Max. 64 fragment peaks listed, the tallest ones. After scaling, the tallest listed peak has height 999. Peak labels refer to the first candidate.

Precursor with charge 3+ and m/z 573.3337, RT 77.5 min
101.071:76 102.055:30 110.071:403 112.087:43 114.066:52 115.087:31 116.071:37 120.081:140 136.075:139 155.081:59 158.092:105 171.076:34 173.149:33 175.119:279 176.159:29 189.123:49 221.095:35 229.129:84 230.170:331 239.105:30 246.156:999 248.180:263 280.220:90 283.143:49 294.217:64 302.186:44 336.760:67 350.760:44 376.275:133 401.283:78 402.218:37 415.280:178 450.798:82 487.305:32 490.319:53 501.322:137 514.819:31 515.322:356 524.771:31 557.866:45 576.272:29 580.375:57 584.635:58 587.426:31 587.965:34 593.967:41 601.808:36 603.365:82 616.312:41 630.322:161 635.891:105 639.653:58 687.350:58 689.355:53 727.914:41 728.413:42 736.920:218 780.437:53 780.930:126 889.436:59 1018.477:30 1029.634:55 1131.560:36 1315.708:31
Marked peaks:
| m/z | ion |
|---|---|
| 175.119 | y(1) +R |
| 246.156 | y(2) +A |
| 576.272 | y(5) +QSD |
| 689.355 | y(6) +L |
| 889.436 | y(8) +AE |
| 1018.477 | y(9) +E |
| 1131.560 | y(10) +L |
| 587.426 | b(1) +[+229.1629]-K[+229.1629] |
| 294.217 | b(1)^2+ |
| 350.760 | b(2)^2+ +L |
| 415.280 | b(3)^2+ +E |
| 450.798 | b(4)^2+ +A |
| 1029.634 | b(5) +E |
| 515.322 | b(5)^2+ |
| 635.891 | b(7)^2+ +LQ |
| 736.920 | b(9)^2+ +SD |
| 158.092 | y(1)-NH3 |
| 229.129 | y(2)-NH3 |
| 727.914 | b(9)-H2O^2+ |
| 728.413 | b(9)-NH3^2+ |
| 101.071 | Imm-Q |
| 102.055 | Imm-E |
| 112.087 | Imm-R-NH3 |
| 230.170 | whole tag |
Best candidate: [+229.1629]-K[+229.1629]LEAELQSDAR - 0.99
Elemental formula: C68[13C]8H130N18[15N]2O24
Error: +1.0 ppm
Organism: Mus musculus
Residues whose order the peaks leave open: S8-D9

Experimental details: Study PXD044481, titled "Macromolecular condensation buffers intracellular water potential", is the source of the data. Species sampled: Mus musculus. Experimental condition: material: primary lung fibroblasts; tmt channels: control, hypoosmotic, hyperosmotic, low temperature, high temperature (duplicates) mixed in one run. The sample was digested using trypsin. Instrument = Q Exactive; fragmentation = HCD.